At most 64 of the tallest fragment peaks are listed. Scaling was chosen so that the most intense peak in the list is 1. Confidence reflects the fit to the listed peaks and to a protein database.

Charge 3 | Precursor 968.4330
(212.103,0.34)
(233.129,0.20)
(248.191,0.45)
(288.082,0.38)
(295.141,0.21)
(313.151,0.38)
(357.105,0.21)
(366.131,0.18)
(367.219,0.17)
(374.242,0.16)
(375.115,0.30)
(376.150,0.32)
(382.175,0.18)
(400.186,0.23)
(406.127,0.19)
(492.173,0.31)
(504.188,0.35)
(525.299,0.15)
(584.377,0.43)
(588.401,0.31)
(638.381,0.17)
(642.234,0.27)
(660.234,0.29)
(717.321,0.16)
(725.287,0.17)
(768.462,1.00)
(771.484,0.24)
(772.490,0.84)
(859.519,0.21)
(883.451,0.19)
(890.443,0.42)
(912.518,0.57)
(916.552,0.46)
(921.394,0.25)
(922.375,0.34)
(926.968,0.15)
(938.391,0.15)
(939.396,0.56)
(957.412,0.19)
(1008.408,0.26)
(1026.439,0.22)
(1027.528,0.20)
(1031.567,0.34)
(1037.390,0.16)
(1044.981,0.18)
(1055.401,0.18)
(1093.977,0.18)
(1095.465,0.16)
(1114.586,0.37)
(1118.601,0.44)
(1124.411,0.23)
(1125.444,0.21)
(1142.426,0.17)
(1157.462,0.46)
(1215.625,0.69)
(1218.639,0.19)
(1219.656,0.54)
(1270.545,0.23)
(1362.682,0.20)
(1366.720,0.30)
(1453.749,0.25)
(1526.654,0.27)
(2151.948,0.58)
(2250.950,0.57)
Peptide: M[Oxidation]QNNSS[Phospho]PSISPNTSFTSDGSPSPLGGIK, probability 70% / M[Oxidation]QNNS[Phospho]SPSISPNTSFTSDGSPSPLGGIK, probability 15% / other, probability 15%
These differ only in where the modification sits.
Source protein: 5'-3' exoribonuclease 2 (XRN2, Q9H0D6)
Protein's organism: Homo sapiens
Interpreted peaks (best match):
212.103  b2-64
295.141  internal PNT-18
313.151  internal PNT
374.242  y4
400.186  internal SPNT
504.188  b4
584.377  y6
660.234  b6-98
768.462  y8
912.518  y10
957.412  b9-98
1027.528  y11
1037.390  b9-18
1055.401  b9
1114.586  y12
1124.411  b10-18
1142.426  b10
1215.625  y13
1362.682  y14

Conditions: The sample analysed here came from Homo sapiens. Peptides were produced with trypsin as the protease. The peptides were measured on Q Exactive HF-X. The software merged each recognised isotope cluster into one peak at charge 1.